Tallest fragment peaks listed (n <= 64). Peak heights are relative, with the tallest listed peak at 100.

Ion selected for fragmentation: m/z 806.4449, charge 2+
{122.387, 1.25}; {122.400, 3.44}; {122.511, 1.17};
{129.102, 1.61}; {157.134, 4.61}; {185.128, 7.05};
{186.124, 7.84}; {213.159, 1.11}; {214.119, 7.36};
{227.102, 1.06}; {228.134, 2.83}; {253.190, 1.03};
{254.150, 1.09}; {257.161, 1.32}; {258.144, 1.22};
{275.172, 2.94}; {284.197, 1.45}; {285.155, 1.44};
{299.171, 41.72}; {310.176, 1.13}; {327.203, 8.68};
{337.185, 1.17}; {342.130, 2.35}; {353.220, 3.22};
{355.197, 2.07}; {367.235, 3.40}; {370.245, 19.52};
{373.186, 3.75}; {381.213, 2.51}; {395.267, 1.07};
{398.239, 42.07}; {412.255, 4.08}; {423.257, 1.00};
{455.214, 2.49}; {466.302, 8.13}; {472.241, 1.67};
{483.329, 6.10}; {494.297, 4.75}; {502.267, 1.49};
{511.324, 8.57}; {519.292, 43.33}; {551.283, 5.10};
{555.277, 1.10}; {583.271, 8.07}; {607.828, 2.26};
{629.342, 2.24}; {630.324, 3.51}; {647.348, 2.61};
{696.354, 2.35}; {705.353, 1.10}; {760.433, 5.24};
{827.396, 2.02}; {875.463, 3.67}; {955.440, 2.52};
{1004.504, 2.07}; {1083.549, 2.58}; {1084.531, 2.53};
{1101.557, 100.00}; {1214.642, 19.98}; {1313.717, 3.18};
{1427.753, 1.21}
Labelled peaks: 129.102 is y1-H2O, 157.134 is a2, 185.128 is b2, 186.124 is NV-CO internal, 213.159 is VL internal, 214.119 is NV internal, 227.102 is PE internal, 228.134 is LN internal, 257.161 is y2-H2O, 258.144 is y2-NH3, 275.172 is y2, 299.171 is b3, 327.203 is LNV internal, 342.130 is PED internal, 370.245 is a4, 373.186 is QPF internal, 381.213 is b4-NH3, 398.239 is b4, 455.214 is LPED internal, 483.329 is a5, 494.297 is b5-NH3, 502.267 is y4-NH3, 511.324 is b5, 519.292 is y4, 551.283 is y9^2, 583.271 is PEDLQ internal, 607.828 is y10^2, 630.324 is y5-NH3, 647.348 is y5, 760.433 is y6, 875.463 is y7, 1004.504 is y8, 1083.549 is y9-H2O, 1084.531 is y9-NH3, 1101.557 is y9, 1214.642 is y10, 1313.717 is y11, 1427.753 is y12
Best hit: ALNVLPEDLQPFQK (prob. 99%)
PTMs: none
Calculated mass: 1610.8668 Da
Precursor mass error: +5.2 ppm
Backbone bonds with an ion: 10 of 13
Taxon: Akkermansia muciniphila
Observed mass: 1610.875 Da
Stretches of unproven order: A1-L2, P11-F12, Q13-K14

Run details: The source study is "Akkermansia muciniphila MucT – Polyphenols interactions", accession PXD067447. The sample under study is from Akkermansia muciniphila ATCC BAA-835. Experimental condition: strain: MucT (ATCC BAA-835); material: cells; medium: basal medium; treatment: vehicle control; time: 21 h. Protease used: trypsin. For these measurements the instrument was Orbitrap Exploris 480 and fragmentation was done by HCD.